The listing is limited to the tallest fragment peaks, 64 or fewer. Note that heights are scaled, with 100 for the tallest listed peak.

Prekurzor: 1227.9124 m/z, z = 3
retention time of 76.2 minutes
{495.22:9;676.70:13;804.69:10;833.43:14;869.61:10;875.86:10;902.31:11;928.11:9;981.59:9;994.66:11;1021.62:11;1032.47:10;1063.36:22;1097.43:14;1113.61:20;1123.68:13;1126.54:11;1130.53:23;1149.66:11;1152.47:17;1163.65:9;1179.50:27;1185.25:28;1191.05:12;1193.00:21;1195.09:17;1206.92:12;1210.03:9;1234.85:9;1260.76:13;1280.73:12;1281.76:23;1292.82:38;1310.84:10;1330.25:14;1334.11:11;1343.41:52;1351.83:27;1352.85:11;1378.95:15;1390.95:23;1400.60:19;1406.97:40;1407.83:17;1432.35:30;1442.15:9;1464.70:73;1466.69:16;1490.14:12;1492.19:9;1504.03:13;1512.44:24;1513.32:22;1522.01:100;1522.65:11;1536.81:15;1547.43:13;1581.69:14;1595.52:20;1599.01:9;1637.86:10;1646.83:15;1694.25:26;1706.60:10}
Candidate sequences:
1. YLDTFNDGATNTAATEEM[Oxidation]IAALAGDN[Deamidated]SEAATFIKK: 80%
Precursor neutral mass: 3680.715 Da
Explained peaks:
y9: 994.66
y12: 1281.76
y15: 1536.81
y16++: 804.69
y22++: 1149.66
y23++: 1185.25
y25++: 1292.82
y26++: 1343.41
y27++: 1378.95
y28++: 1406.97
y29++: 1464.70
y30++: 1522.01
y31++: 1595.52
b18++: 981.59

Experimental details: Protein digestion was performed with trypsin. Fragmentation technique: CID. Fragment masses are of low resolution, good to about 0.5 m/z.